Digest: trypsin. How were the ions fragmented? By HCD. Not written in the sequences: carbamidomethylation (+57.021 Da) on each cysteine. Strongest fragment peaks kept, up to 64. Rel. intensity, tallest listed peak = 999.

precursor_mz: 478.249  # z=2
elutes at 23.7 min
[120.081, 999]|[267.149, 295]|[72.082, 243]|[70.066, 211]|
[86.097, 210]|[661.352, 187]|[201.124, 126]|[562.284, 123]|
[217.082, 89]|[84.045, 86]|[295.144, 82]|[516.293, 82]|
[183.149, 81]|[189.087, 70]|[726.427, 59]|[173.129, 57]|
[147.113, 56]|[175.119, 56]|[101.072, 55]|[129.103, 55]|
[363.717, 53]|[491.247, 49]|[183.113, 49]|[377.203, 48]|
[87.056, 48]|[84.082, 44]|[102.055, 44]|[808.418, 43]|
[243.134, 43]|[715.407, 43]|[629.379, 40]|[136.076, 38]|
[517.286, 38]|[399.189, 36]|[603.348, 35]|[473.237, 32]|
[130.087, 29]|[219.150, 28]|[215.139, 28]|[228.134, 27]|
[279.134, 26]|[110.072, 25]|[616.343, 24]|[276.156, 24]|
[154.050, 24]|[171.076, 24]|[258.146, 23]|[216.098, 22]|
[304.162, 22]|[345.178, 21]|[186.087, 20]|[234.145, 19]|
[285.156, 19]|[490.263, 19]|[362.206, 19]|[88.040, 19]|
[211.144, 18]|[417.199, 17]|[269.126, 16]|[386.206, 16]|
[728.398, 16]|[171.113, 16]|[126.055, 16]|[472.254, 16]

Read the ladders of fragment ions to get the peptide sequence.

With m/z 478.249 and charge 2+, the precursor has a neutral mass of 954.483 Da.

Stepping through the y ions from the C-terminus, beginning from water plus a proton (19.018):
y1 147.113: +128.095 = K
y2 276.156: +129.043 = E
y3 377.203: +101.047 = T
y4 491.247: +114.044 = N
y5 562.284: +71.037 = A
y6 661.352: +99.068 = V
y7 808.418: +147.066 = F
From the end of the y ladder to the whole peptide (MH+): 147.07 = F

The matching peptide is FFVANTEK; 954.481 Da is its calculated mass.

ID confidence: 0.99
Identified fragments:
* 147.113 = y1
* 276.156 = y2
* 377.203 = y3
* 491.247 = y4
* 562.284 = y5
* 661.352 = y6
* 808.418 = y7
* 295.144 = b2
* 129.103 = y1-H2O
* 130.087 = y1-NH3
* 258.146 = y2-H2O
* 473.237 = y4-H2O
* 267.149 = a2
* 171.113 = int VA
* 186.087 = int AN
* 216.098 = int NT
* 285.156 = int VAN
* 386.206 = int VANT
* 72.082 = Imm-V
* 84.045 = Imm-E-H2O
* 84.082 = Imm-K-NH3
* 87.056 = Imm-N
* 102.055 = Imm-E
* 120.081 = Imm-F